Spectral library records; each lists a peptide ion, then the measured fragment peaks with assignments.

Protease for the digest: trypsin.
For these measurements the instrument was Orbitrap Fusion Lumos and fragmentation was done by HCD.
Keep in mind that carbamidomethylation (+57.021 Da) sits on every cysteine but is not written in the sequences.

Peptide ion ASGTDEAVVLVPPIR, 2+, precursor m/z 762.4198
147.11  4;
166.06  12;
175.12  5 y1;
183.09  4;
183.15  4;
198.09  4 b3-H2O;
244.16  21;
248.16  3;
256.09  4;
280.08  8;
298.10  18;
300.09  4;
300.15  4 internal EAV;
305.18  9;
308.08  7;
316.11  6 internal DEA;
326.09  19;
328.09  4;
328.15  9;
361.13  3 internal SGTD;
404.25  7;
414.16  4 b5-H2O;
432.17  4 b5;
465.28  12 y4-NH3;
474.18  3;
482.31  100 y4;
517.33  7;
525.19  5;
543.20  10 b6-H2O;
560.27  4;
561.21  7 b6;
581.37  26 y5;
596.23  3;
614.24  10 b7-H2O;
630.41  4;
632.25  8 b7;
637.37  3;
642.27  5;
660.28  5;
694.46  41 y6;
700.36  4;
713.30  9 b8-H2O;
718.37  6;
731.32  8 b8;
731.39  11;
740.39  6;
793.52  59 y7;
812.37  3 b9-H2O;
830.38  7 b9;
840.55  8;
841.55  11;
844.40  4;
850.37  4;
892.59  37 y8;
942.60  3;
943.46  5 b10;
963.46  3;
963.63  27 y9;
1092.67  12 y10;
1136.69  4;
1152.69  10;
1153.69  15;
1154.70  36;
1207.70  15 y11
Estimated probability: 99%

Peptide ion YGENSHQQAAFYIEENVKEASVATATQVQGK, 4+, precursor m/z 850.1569
175.12  9;
183.15  6;
199.18  7;
202.08  17;
204.13  8 y2;
242.15  6;
249.16  10;
277.15  10;
303.18  21;
312.15  6;
315.16  8 y3-NH3;
332.19  8 y3;
341.22  10;
363.16  7;
398.20  14;
408.19  14;
426.20  59;
431.26  10 y4;
432.22  13;
494.26  6;
503.25  27;
508.21  6 b9 2+;
511.28  16;
539.28  99;
543.73  10 b10 2+;
559.32  7 y5;
572.27  7;
617.26  13 b11 2+;
618.28  19;
650.31  13;
660.36  23 y6;
667.34  12;
698.80  9 b12 2+;
705.31  100;
731.40  21 y7;
743.35  7;
778.37  9;
795.39  21;
818.40  37;
832.44  30 y8;
842.41  7;
864.41  9;
882.43  7;
885.47  6 y9-H2O;
887.41  10;
903.48  20 y9;
905.43  93;
944.98  6 y18 2+;
1015.47  12;
1016.46  23;
1033.48  95;
1086.45  18 b10;
1143.53  7;
1144.52  24;
1155.02  6 b20 2+;
1161.54  58;
1189.53  10 b21-H2O 2+;
1198.53  11 b21 2+;
1225.46  13;
1233.52  17 b11;
1274.62  13;
1286.63  7;
1396.58  11 b12;
1509.67  7 b13
Estimated probability: 99%

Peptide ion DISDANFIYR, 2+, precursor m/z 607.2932
141.10  2;
156.10  3;
157.06  1;
175.07  1 internal SD-CO;
175.12  6 y1;
183.11  3;
201.12  100 a2;
203.07  4 internal SD;
229.12  12 b2;
274.10  2 internal SDA;
274.19  1;
316.15  2 b3;
321.15  3 y2-NH3;
333.15  1 internal ANF;
338.18  9 y2;
388.14  2 internal SDAN;
389.13  1;
431.18  1 b4;
434.24  1 y3-NH3;
451.26  8 y3;
500.28  2;
518.19  1;
535.21  3;
598.33  10 y4;
648.30  1;
695.35  2 y5-NH3;
712.37  16 y5;
766.39  1 y6-NH3;
783.41  32 y6;
881.41  1 y7-NH3;
898.44  20 y7;
967.46  3 y8-H2O;
968.45  5 y8-NH3;
985.47  98 y8;
1108.53  2
Estimated probability: 99%

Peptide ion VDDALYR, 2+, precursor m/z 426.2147
90.60  2;
92.63  2;
99.87  2;
101.62  2;
110.07  3;
117.69  3;
117.80  2;
118.41  3;
120.08  4;
121.30  3;
129.10  4;
136.07  6 imm Y;
139.16  3;
143.12  6;
145.12  4;
169.10  20;
175.12  32 y1;
187.07  4 internal DA;
187.11  22 a2;
197.13  4;
206.09  7;
215.10  13 b2;
227.86  3;
231.06  6 internal DD;
243.32  3;
294.18  4;
300.15  10 internal DAL;
302.10  21 internal DDA;
321.15  28 y2-NH3;
330.13  11 b3;
338.18  16 y2;
344.16  4;
355.16  4;
434.24  8 y3-NH3;
451.26  21 y3;
522.30  66 y4;
608.30  4;
620.30  4 y5-NH3;
637.33  79 y5;
734.34  6 y6-H2O;
752.35  100 y6
Estimated probability: 99%